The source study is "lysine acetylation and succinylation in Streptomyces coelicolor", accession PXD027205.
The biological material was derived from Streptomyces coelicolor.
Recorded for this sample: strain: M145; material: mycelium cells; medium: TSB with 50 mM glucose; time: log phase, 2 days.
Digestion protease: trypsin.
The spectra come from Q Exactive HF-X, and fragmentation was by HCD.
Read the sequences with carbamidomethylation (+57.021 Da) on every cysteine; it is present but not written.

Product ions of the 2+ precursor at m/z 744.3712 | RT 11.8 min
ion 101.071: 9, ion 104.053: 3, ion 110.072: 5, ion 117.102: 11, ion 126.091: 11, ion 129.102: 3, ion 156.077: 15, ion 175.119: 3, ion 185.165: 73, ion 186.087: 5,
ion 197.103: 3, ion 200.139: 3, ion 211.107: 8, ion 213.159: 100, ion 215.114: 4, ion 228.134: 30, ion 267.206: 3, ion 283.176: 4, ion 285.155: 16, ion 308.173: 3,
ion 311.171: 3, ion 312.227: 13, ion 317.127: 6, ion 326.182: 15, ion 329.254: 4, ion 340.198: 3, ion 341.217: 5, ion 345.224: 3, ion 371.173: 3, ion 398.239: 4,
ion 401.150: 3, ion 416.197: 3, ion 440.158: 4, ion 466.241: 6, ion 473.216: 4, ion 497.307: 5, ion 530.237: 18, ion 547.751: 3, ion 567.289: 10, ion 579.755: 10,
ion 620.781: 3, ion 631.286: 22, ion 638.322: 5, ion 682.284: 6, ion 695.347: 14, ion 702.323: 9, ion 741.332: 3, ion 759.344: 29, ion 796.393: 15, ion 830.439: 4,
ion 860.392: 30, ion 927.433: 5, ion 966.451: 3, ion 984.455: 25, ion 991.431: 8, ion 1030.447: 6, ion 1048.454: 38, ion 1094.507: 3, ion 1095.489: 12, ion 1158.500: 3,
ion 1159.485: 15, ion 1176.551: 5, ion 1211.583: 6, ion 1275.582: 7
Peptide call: VIVQGMTGATGM[Oxidation]K[Acetyl]H - almost certain
PTMs: oxidation on M12 and acetylation on K13; Molecular formula: C62H106N18O20S2; Theoretical neutral mass: 1486.7272 Da; Error: +0.4 ppm; From protein: Succinate--CoA ligase [ADP-forming] subunit alpha (sucD, Q9KY55); Protein positions: 11-24; Neutral mass: 1486.728 Da; Peptide ends: one end was not made by the enzyme
Assigned peaks:
y1+: 156.077
y2+: 326.182
y3+: 473.216
y4+: 530.237
y5+: 631.286
y6+: 702.323
y7+: 759.344
y8+: 860.392
y9+: 991.431
y10+: 1048.454
y12+: 1275.582
b2+: 213.159
b3+: 312.227
b5+: 497.307
y2-H2O+: 308.173
y4-CH4SO+: 466.241
y5-CH4SO+: 567.289
y6-CH4SO+: 638.322
y7-CH4SO+: 695.347
y7-H2O+: 741.332
y7-H2O++: 371.173
y8-CH4SO+: 796.393
y9-CH4SO+: 927.433
y10-CH4SO+: 984.455
y10-H2O+: 1030.447
y11-H2O+: 1158.500
y11-NH3+: 1159.485
y11-H2O++: 579.755
y12-CH4SO+: 1211.583
a2+: 185.165
int(QG): 186.087
int(VQ-CO): 200.139
int(VQ): 228.134
int(VQG): 285.155
int(QGM): 317.127
int(IVQ): 341.217
int(IVQG): 398.239
int(VQGM): 416.197
Imm-Q: 101.071
Imm-M: 104.053
Imm-H: 110.072
Imm-K(ac)-NH3: 126.091